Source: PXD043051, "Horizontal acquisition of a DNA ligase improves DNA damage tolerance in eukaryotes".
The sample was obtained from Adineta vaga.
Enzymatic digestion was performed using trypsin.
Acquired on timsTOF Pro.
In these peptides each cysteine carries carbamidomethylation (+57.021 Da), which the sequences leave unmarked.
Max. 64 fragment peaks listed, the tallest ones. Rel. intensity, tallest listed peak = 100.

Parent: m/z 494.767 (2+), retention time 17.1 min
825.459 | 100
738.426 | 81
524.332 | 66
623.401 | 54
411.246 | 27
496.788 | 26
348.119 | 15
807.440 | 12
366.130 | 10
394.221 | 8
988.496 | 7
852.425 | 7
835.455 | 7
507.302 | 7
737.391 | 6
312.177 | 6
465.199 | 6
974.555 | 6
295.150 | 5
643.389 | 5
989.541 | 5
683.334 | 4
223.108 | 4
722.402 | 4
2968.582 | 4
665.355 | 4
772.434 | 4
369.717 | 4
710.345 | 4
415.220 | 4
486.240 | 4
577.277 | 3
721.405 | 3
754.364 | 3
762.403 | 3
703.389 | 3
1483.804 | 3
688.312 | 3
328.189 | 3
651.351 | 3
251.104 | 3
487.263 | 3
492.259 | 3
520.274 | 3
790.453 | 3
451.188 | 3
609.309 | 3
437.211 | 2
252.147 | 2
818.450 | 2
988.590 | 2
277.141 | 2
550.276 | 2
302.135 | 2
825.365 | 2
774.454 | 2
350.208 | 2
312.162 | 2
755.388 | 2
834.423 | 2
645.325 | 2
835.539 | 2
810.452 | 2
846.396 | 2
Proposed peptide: YSDVLVHR
Probability correct: 0.99
Modified residues: none
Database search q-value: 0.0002
Order not shown by the fragments: H7-R8
Fragment annotation:
y2 312.177
y3 411.246
y4 524.332
y5 623.401
y6 738.426
y6^2 369.717
y7 825.459
b2 251.104
b3 366.130
b4 465.199
y2-NH3 295.150
y3-NH3 394.221
y4-NH3 507.302
y6-NH3 721.405
y7-H2O 807.440
b3-H2O 348.119
a2 223.108
SDV internal 302.135
DVL internal 328.189
SDVL internal 415.220